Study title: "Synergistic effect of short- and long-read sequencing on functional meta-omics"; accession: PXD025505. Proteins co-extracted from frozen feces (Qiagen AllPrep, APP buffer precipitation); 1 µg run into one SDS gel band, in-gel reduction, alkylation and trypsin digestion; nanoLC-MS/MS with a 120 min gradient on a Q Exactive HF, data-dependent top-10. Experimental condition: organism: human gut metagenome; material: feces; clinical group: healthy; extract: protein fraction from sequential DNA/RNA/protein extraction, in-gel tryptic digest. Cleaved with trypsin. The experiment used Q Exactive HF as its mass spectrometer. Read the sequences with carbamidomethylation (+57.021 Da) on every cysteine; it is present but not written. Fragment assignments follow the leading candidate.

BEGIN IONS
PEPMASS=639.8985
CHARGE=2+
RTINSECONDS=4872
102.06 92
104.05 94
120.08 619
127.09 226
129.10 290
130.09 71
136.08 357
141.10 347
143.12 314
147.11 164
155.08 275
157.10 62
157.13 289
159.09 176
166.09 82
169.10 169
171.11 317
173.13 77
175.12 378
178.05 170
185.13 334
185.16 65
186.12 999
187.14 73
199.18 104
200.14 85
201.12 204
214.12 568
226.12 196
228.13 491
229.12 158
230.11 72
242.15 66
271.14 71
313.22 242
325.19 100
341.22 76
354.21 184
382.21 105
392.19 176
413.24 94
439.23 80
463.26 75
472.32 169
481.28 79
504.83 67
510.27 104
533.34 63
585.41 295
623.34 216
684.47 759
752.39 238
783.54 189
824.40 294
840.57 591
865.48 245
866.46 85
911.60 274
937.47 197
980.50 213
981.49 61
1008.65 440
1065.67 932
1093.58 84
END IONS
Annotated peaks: 175.12 = y1; 472.32 = y4; 585.41 = y5; 684.47 = y6; 783.54 = y7; 840.57 = y8; 911.60 = y9; 1008.65 = y10; 504.83 = y10++; 1065.67 = y11; 533.34 = y11++; 214.12 = b2; 271.14 = b3; 439.23 = b5; 186.12 = a2; 226.12 = internal-GPA; 228.13 = internal-AGV; 325.19 = internal-VGPA
Rank 1: NVGPAGVVIAIIR, 0.99
Modifications: none
Monoisotopic mass: 1277.7820 Da
Precursor mass error: +0.4 ppm
Backbone bonds with an ion: 9 of 12
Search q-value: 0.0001
Residues the ladder does not order: N1-V2, A10-I12